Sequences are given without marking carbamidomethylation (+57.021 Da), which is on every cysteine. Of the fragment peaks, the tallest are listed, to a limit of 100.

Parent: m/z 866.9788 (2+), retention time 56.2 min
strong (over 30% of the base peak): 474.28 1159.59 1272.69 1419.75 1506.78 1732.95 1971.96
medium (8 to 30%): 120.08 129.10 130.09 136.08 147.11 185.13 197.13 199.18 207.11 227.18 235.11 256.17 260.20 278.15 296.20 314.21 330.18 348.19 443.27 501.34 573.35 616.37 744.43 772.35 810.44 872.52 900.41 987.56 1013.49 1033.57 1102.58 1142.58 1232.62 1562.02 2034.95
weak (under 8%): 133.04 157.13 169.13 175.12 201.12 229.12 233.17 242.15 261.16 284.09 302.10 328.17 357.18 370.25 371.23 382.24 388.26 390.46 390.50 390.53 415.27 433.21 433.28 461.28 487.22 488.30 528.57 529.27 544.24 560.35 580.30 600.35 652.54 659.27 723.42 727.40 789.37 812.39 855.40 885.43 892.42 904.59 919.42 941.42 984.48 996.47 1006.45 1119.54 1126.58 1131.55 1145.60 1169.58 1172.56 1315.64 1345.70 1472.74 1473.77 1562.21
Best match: ILSFLGDDKQDLQLK
Estimated confidence: 99%
Alternative assignments: n/a
Monoisotopic mass: 1731.9407 Da; Mass error: +1.4 ppm; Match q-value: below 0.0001; From protein: Signal recognition particle protein (ffh, A0A0B7GUU0); Residues: 82-96
What each peak is: 120.08 (immonium F) | 129.10 (y1-H2O) | 130.09 (y1-NH3) | 147.11 (y1) | 199.18 (a2) | 201.12 (internal-LS) | 207.11 (internal-SF-CO) | 227.18 (b2) | 229.12 (internal-DL) | 233.17 (internal-FL-CO) | 235.11 (internal-SF) | 242.15 (internal-LQ) | 260.20 (y2) | 261.16 (internal-FL) | 296.20 (b3-H2O) | 314.21 (b3) | 330.18 (internal-LSF-H2O) | 348.19 (internal-LSF) | 357.18 (internal-QDL) | 370.25 (y3-H2O) | 371.23 (y3-NH3) | 388.26 (y3) | 433.21 (internal-FLGD) | 433.28 (a4) | 443.27 (b4-H2O) | 461.28 (b4) | 487.22 (internal-DDKQ) | 501.34 (y4) | 580.30 (y10 2+) | 616.37 (y5) | 727.40 (y6-NH3) | 744.43 (y6) | 810.44 (y14 2+) | 872.52 (y7) | 987.56 (y8) | 1102.58 (y9) | 1142.58 (y10-NH3) | 1159.59 (y10) | 1232.62 (b11) | 1272.69 (y11) | 1345.70 (b12) | 1419.75 (y12) | 1473.77 (b13) | 1506.78 (y13) | 1732.95 (prec)

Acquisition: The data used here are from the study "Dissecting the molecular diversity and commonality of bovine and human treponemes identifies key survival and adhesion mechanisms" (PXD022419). Digestion was done with trypsin. Instrument used: Q Exactive.